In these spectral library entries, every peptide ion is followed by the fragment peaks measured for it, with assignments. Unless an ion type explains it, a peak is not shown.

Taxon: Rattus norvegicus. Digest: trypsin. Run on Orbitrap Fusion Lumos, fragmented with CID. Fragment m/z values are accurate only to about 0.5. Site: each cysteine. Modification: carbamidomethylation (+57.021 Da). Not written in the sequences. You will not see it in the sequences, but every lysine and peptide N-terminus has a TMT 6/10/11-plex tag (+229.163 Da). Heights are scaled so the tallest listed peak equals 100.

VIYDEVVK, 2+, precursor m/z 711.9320
301.2 13 a1
329.2 26 b1
376.3 26 y1
442.3 28 b2
475.3 21 y2
574.3 15 y3
605.4 17 b3
685.6 5 y4-18
703.2 100 precursor-18^2
720.4 47 b4
818.4 18 y5
849.4 23 b5
948.5 27 b6
981.6 52 y6
1047.6 30 b7
1094.7 67 y7
Conf.: 99%

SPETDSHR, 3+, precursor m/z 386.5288
175.1 24 y1
257.8 24 y4^2
308.3 97 y5^2
312.1 31 y2
317.1 55 b1
371.6 82 b5-18^2 or b5-17^2
399.2 52 y3
400.3 17 y3 13C
514.2 55 y4
515.2 11 y4 13C
543.3 100 b3
544.3 33 b3 13C
615.3 33 y5
644.3 11 b4
759.3 19 b5
Conf.: 99%

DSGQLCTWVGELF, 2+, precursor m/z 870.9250
465.3 24 y4
589.4 13 a4
617.3 21 b4
712.4 44 b5-18
730.4 30 b5
750.3 14 y6
861.9 29 precursor-18^2
890.3 24 b6
991.4 25 b7
1011.4 27 y8
1124.6 18 y9
1177.6 71 b8
1276.6 100 b9
1462.7 38 b11
Conf.: 99%

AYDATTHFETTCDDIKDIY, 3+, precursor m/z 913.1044
495.4 8 b7^2
568.9 9 b8^2
579.3 8 b3
580.3 2 b3 13C
633.4 16 b9^2
675.0 9 b10-18^2
683.8 4 b10^2
725.4 4 b11-18^2
751.4 3 b5
767.4 8 y4
768.4 2 y4 13C
777.0 17 b16^3
815.3 79 b17^3
834.4 4 b6-18
853.0 100 b18^3
872.0 13 b13^2
880.6 7 y5
881.5 3 y5 13C
929.6 12 b14^2
943.6 3 y13^2
989.6 6 b7
995.6 6 y6
996.6 2 y6 13C
1080.0 4 y16^2
1110.6 6 y7
1111.7 2 y7 13C
1270.7 7 y8
1271.6 4 y8 13C
1371.7 6 y9
1372.7 3 y9 13C
1472.8 5 y10
1473.7 3 y10 13C
1601.8 3 y11
1602.8 2 y11 13C
1748.9 2 y12
Conf.: 99%

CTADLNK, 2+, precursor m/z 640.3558
362.2 8 a1
376.3 14 y1
390.2 17 b1
463.3 3 a2
490.3 10 y2
562.2 9 b3
563.4 2 b3 13C
603.4 98 y3
604.3 4 y3 13C
631.6 45 precursor-18^2
677.4 100 b4
718.4 14 y4
789.4 12 y5
790.4 11 b5
872.5 3 y6-18
890.5 25 y6
891.5 2 y6 13C
904.4 11 b6
905.4 4 b6 13C
Conf.: 99%